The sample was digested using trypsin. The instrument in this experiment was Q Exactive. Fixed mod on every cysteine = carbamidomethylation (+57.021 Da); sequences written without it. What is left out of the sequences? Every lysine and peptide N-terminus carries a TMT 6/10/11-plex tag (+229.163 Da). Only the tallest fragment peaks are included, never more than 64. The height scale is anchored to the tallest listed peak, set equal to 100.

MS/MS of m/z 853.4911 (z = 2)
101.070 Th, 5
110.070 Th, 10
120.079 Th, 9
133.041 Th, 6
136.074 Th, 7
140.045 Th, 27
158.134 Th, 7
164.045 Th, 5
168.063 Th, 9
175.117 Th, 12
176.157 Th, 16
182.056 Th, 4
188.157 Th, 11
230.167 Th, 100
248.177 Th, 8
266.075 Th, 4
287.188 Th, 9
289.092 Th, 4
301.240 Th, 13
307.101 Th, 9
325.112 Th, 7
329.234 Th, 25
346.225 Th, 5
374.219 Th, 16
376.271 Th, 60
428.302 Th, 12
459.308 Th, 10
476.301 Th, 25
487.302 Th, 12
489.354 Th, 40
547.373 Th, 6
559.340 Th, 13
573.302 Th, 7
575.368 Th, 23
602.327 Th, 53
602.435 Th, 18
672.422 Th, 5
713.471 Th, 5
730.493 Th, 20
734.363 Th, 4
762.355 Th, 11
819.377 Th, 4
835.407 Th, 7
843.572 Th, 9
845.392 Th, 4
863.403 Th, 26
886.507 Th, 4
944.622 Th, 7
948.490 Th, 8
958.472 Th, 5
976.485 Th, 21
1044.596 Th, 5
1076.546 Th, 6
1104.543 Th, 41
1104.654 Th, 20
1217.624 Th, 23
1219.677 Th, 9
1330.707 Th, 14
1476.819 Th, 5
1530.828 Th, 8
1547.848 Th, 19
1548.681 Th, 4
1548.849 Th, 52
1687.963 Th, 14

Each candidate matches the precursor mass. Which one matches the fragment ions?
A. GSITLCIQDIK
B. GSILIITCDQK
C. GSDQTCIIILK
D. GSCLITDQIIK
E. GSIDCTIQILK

E, GSIDCTIQILK.

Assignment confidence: secure
Labelled peaks: 101.070 [imm. Q]; 133.041 [imm. C(cam)]; 230.167 [intact tag]; 287.188 [b1+]; 346.225 [a2+]; 374.219 [b2+]; 376.271 [y1+]; 459.308 [a3+]; 487.302 [b3+]; 489.354 [y2+]; 602.327 [b4+]; 602.435 [y3+]; 713.471 [y4-NH3+]; 730.493 [y4+]; 734.363 [a5+]; 762.355 [b5+]; 835.407 [a6+]; 843.572 [y5+]; 845.392 [b6-H2O+]; 863.403 [b6+]; 944.622 [y6+]; 948.490 [a7+]; 958.472 [b7-H2O+]; 976.485 [b7+]; 1076.546 [a8+]; 1104.543 [b8+]; 1104.654 [y7+]; 1217.624 [b9+]; 1219.677 [y8+]; 1330.707 [b10+]